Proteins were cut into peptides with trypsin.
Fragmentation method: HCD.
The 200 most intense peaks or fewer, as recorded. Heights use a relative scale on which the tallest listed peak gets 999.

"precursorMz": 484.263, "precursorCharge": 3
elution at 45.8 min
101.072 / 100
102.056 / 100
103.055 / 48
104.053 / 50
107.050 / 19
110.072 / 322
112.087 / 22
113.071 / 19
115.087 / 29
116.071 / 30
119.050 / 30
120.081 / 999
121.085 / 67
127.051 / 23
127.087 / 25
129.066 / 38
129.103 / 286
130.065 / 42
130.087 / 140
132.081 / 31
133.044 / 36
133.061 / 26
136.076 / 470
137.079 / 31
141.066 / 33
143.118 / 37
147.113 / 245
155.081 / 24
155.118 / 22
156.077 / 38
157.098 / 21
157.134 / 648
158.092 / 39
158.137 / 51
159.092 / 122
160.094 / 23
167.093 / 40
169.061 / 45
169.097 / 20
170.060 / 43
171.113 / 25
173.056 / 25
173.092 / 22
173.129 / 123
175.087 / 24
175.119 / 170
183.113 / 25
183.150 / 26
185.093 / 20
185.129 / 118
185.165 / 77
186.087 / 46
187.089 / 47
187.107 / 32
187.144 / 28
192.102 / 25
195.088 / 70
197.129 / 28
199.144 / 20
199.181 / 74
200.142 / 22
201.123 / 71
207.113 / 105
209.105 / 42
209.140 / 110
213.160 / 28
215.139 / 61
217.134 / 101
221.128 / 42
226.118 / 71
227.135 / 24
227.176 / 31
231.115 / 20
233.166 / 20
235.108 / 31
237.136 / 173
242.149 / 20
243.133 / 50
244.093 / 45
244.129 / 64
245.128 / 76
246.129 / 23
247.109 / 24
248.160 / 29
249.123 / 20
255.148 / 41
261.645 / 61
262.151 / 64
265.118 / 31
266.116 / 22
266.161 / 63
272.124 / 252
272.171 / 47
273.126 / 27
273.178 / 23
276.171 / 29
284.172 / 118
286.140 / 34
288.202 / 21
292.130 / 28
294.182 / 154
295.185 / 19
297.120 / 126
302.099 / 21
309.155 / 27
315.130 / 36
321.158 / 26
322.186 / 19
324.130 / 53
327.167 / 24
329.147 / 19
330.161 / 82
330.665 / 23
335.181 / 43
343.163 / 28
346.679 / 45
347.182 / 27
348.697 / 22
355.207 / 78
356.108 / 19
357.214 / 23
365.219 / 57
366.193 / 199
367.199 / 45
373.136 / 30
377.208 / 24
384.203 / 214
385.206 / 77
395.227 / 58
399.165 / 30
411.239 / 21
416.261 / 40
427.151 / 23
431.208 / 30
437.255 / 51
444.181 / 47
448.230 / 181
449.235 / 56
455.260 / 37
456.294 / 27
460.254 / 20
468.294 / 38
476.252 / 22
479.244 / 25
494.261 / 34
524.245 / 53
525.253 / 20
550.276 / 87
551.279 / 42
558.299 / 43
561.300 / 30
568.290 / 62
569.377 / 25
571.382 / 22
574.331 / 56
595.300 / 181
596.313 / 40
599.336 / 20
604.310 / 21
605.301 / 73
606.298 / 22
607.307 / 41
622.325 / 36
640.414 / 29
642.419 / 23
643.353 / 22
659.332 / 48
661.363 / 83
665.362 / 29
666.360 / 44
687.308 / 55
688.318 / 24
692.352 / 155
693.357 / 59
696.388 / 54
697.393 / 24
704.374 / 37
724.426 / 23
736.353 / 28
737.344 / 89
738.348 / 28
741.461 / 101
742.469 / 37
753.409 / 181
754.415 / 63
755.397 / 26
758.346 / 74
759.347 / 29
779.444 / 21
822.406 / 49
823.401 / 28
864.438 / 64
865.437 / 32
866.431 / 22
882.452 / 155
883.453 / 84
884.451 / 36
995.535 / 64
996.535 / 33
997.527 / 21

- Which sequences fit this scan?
  AIGDVIEGPMLAHK (confident)

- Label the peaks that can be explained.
  102.056 imm E, 104.053 imm M, 110.072 imm H, 129.103 y1-H2O, 130.087 y1-NH3, 147.113 y1, 157.134 a2, 158.137 a2+i, 185.129 b2, 242.149 b3, 266.161 y2-H2O, 272.124 internal-GDV, 273.126 internal-GDV+i, 284.172 y2, 286.140 internal-IGD, 322.186 internal-LAH, 348.697 y6^2, 355.207 y3, 377.208 y7^2, 385.206 internal-IGDV, 468.294 y4, 596.313 y11-H2O^2, 599.336 y5, 696.388 y6, 697.393 y6+i, 753.409 y7, 754.415 y7+i, 755.397 b8, 864.438 y8-H2O, 865.437 y8-H2O+i, 882.452 y8, 883.453 y8+i, 884.451 y8+2i, 995.535 y9, 996.535 y9+i

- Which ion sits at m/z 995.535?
  The ion at m/z 995.535 is y9, corresponding to the last 9 residues (IEGPMLAHK), charge 1+.